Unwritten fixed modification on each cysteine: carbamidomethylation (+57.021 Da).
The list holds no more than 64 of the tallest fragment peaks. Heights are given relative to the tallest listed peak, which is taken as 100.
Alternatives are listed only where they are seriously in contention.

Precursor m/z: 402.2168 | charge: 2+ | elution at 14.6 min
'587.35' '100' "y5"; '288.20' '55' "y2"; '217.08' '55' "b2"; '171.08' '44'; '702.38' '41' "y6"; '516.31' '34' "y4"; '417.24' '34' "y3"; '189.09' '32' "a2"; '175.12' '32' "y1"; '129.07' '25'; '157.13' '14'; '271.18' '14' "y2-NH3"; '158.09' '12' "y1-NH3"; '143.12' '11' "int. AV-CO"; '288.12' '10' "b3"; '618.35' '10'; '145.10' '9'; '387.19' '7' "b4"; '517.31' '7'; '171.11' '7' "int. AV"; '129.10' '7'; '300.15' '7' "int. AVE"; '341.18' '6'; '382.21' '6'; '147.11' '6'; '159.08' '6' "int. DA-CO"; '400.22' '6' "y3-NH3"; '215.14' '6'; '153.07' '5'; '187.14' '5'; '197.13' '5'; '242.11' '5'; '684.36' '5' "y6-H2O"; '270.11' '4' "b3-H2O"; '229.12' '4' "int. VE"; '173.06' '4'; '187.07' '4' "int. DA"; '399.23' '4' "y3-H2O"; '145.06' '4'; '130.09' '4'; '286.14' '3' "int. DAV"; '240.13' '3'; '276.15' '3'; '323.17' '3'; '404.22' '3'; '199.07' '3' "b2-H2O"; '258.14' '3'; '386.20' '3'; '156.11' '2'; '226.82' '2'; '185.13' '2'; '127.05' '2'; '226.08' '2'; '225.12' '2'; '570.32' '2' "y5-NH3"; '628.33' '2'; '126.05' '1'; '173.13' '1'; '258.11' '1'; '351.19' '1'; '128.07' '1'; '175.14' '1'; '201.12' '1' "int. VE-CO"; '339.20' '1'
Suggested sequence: TDAVELR (confidence 99%)
Mods: none
Elemental formula: C33H58N10O13
Precursor mass error: +0.7 ppm
Matched intensity: 70%
Bonds covered: 6 of 6
Taxon: Escherichia coli
Measured neutral mass: 802.419 Da

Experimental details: The sample originates from Escherichia coli. Sample details: strain: JW0336 (Keio collection, lacI deletion); material: affinity-purified Pdu microcompartments; treatment: L-arabinose induction; dose: 0.4% L-arabinose; time: 1 h induction; medium: M9 minimal medium with 0.2% glucose; extract: SDS-PAGE gel band tryptic digest; method: nanoLC C18, solariX XR FT-ICR, HCD MS/MS. The peptides result from digestion with trypsin. Ion dissociation was performed by HCD.